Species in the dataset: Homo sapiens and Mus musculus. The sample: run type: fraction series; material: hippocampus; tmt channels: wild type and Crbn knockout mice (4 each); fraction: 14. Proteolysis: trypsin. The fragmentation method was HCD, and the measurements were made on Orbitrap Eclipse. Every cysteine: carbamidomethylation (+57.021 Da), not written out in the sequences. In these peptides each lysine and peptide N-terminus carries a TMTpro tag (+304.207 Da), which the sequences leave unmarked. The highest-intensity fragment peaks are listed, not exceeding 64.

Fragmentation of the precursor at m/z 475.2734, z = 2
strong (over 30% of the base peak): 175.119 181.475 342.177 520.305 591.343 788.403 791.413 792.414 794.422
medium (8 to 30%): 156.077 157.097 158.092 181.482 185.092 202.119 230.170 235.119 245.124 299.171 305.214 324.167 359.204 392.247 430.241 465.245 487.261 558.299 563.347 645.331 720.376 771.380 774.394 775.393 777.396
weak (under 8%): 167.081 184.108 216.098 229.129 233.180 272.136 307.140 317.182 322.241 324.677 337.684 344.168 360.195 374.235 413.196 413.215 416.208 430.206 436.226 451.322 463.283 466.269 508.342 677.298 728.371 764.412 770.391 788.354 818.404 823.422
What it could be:
1. SAGAPSR [95%]
Modified residues: only the fixed ones
Calculated monoisotopic mass: 948.5313 Da
Intensity explained: 38%
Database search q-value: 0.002
Protein: Isoform 2 of Drebrin-like protein (Dbnl, Q62418-2)
Protein's organism: Mus musculus
Measured neutral mass: 948.532 Da
Order not fixed by the main ion series: P5-S6
Interpreted peaks: 342.177 = y3-NH3 | 175.119 = y1 | 591.343 = b4 | 520.305 = b3 | 359.204 = y3 | 563.347 = a4 | 245.124 = y2-NH3 | 158.092 = y1-NH3 | 558.299 = y6 | 430.241 = y4 | 392.247 = b1 | 305.214 = intact tag | 487.261 = y5 | 463.283 = b2 | 413.215 = y4-NH3 | 466.269 = prec-H2O^2